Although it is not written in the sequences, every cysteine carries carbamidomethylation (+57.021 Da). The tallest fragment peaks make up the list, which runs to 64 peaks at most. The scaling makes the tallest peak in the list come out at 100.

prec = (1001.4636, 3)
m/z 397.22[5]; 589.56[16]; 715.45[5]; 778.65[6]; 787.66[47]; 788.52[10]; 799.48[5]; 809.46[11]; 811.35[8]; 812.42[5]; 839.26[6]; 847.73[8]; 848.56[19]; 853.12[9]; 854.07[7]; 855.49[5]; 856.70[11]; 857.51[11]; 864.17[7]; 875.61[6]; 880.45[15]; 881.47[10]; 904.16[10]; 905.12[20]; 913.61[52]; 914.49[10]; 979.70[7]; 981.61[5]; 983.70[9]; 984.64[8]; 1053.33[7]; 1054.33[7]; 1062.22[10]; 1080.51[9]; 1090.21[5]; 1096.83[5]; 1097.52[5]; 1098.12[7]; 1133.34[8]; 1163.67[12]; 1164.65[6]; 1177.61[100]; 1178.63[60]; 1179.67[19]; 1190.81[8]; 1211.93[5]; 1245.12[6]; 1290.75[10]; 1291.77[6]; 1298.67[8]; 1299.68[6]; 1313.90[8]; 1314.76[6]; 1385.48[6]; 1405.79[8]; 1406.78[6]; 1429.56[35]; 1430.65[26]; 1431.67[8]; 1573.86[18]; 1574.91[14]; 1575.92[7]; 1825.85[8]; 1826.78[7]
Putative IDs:
  SHCIAE(+14.02)VENDEMPADLPSLAADFVE(+14.02)SK - 0.55
  SHCIAE(+14.02)VENDEMPADLPSLAAD(+14.02)FVESK - 0.10
  SHCIAEVE(+14.02)NDEMPADLPSLAADFVE(+14.02)SK - 0.05
Same sequence; the site is what is uncertain.
Ion assignments under the best match: 809.46: y7; 880.45: y8; 1080.51: y10; 1177.61: y11; 589.56: y11^2; 1290.75: y12; 1405.79: y13; 1573.86: y15; 787.66: y15^2; 853.12: y16^2; 1096.83: y20^2; 811.35: b7; 1298.67: b11; 1429.56: b12; 715.45: b12^2; 799.48: b14^2; 856.70: b15^2; 1825.85: b16; 913.61: b16^2; 1062.22: b19^2; 1097.52: b20^2; 1190.81: b22^2; 1313.90: b24^2; 812.42: b7+i; 881.47: y8+i; 1178.63: y11+i; 1291.77: y12+i; 1299.68: b11+i; 1406.78: y13+i; 1430.65: b12+i; 1574.91: y15+i; 1826.78: b16+i

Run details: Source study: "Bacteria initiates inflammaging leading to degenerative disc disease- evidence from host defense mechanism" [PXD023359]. The sample originates from Homo sapiens. Experimental condition: clinical group: herniated disc. For digestion, trypsin was used. How were the spectra acquired? On LTQ Orbitrap Velos, using CID. Low-resolution MS/MS; allow 0.5 m/z on fragment masses.